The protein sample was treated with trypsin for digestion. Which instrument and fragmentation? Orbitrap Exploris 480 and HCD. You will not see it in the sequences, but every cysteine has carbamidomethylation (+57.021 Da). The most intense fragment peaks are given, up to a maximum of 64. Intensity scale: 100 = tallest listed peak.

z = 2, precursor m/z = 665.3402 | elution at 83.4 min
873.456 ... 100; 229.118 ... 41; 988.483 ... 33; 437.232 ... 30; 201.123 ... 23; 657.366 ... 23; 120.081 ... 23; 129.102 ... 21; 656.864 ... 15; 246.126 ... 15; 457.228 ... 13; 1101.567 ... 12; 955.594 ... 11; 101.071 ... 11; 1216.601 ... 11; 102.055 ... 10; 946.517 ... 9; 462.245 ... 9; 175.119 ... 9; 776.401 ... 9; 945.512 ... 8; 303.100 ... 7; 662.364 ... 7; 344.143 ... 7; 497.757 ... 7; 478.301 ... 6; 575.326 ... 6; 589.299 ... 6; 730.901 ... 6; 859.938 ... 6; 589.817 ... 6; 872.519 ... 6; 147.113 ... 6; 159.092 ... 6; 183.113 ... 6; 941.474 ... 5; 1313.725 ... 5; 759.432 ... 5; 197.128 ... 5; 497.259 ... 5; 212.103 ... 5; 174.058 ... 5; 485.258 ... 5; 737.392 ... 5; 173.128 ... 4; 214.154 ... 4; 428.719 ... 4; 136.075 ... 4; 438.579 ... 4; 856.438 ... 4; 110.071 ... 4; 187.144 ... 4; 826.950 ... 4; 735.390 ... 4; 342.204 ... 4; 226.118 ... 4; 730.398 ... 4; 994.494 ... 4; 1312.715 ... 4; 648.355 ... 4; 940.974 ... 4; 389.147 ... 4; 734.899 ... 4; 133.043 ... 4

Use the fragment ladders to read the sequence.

Precursor neutral mass is 1328.666 Da (m/z 665.3402, charge state 2+).

Stepping through the y ions from the C-terminus, beginning from water plus a proton (19.018):
y1 175.119: +156.101 = R
y3 462.245: +287.126 = a gap that could be M + R, or T + W
y4 575.326: +113.081 = L/I
y5 662.364: +87.038 = S
y6 776.401: +114.037 = N
y7 873.456: +97.055 = P
y8 988.483: +115.027 = D
y9 1101.567: +113.084 = L/I
y10 1216.601: +115.034 = D
MH+ exceeds the last y ion by 113.07, corresponding to L/I

b ladder, read from the N-terminal end, beginning with a proton (1.007):
b2 229.118: +228.111 = a gap that could be D + L/I, or E + V, or M + P
b3 342.204: +113.086 = L/I
b4 457.228: +115.024 = D

These singly charged ions give only part of the sequence: LDLDPNSL(287.126 Da)R. Leu and Ile weigh the same, so both are written L.

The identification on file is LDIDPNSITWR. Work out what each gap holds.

287.126: TW, 287.127 by calculation
Whole peptide: calculated 1328.672 Da, measured 1328.666.

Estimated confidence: 99%
Peaks accounted for: 175.119 = y1 +R, 462.245 = y3 +TW, 575.326 = y4 +I, 662.364 = y5 +S, 776.401 = y6 +N, 873.456 = y7 +P, 437.232 = y7(2+), 988.483 = y8 +D, 1101.567 = y9 +I, 1216.601 = y10 +D, 229.118 = b2 +LD, 342.204 = b3 +I, 457.228 = b4 +D, 856.438 = y7-NH3, 428.719 = y7-NH3(2+), 201.123 = a2, 212.103 = internal PN, 344.143 = internal DID, 159.092 = imm. W